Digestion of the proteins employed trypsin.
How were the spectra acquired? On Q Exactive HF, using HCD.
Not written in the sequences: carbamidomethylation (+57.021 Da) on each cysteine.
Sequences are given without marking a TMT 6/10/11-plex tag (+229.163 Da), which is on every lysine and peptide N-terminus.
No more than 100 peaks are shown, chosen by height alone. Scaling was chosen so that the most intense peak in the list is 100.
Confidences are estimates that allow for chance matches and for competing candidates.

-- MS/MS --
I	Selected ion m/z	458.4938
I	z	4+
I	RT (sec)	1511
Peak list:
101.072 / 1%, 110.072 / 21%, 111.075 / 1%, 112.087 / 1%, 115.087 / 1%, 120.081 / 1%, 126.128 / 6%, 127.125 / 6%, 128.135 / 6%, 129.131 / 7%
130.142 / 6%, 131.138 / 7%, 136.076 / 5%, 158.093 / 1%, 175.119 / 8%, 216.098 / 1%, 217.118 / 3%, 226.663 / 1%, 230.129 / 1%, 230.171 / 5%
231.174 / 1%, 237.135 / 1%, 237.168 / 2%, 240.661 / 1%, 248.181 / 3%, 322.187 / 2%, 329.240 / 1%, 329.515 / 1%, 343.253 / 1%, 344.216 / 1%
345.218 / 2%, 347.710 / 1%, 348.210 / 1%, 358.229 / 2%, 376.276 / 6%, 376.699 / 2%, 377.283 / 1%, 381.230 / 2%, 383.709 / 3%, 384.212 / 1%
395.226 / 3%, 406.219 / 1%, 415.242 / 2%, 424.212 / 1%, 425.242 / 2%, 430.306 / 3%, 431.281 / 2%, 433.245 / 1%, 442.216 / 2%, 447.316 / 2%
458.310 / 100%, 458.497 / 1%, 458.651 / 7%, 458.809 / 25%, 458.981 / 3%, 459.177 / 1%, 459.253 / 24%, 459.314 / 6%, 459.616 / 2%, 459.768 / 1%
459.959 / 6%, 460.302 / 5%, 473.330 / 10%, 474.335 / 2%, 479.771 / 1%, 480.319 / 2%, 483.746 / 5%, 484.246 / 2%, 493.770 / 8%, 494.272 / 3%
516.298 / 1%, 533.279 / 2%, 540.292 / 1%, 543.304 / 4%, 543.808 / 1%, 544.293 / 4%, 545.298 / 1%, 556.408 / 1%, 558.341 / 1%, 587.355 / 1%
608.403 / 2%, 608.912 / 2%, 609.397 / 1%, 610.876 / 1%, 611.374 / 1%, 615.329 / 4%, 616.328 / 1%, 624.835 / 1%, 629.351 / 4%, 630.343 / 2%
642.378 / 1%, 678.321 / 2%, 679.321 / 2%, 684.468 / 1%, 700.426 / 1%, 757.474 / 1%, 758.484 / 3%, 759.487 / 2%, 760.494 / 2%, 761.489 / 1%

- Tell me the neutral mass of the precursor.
  Multiplying (m/z − 1.00728) by 4 gives a neutral mass of 1829.946 Da.

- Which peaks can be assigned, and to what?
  [(175.119, "y1"), (322.187, "y2"), (230.129, "y3^2+"), (629.351, "y5"), (383.709, "y6^2+"), (433.245, "y7^2+"), (540.292, "y9^2+"), (406.219, "y10^3+"), (358.229, "b2"), (544.293, "b4"), (615.329, "b5"), (376.699, "b6^2+"), (483.746, "b8^2+"), (533.279, "b9^2+"), (158.093, "y1-17"), (442.216, "y3-17"), (516.298, "a4"), (458.497, "prec^4+"), (110.072, "H immonium"), (112.087, "R-17 immonium"), (120.081, "F immonium"), (230.171, "whole tag"), (126.128, "reporter ion"), (127.125, "reporter ion"), (128.135, "reporter ion"), (129.131, "reporter ion"), (130.142, "reporter ion"), (131.138, "reporter ion"), (111.075, "H immonium M+1"), (231.174, "whole tag M+1"), (384.212, "y6^2+ M+1"), (484.246, "b8^2+ M+1"), (545.298, "b4 M+1"), (616.328, "b5 M+1")]

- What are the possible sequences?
  AGGEAHVDVHGIHFR, probability 0.99

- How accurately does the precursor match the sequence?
  Calculation gives m/z 458.4945, hence an error of -1.5 ppm.

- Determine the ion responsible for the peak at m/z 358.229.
  The peak at m/z 358.229 is b2: the first 2 residues (AG), charge 1+.

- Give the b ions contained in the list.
  b2, b4, b5, b6, b8 and b9.

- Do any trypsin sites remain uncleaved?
  No missed cleavages.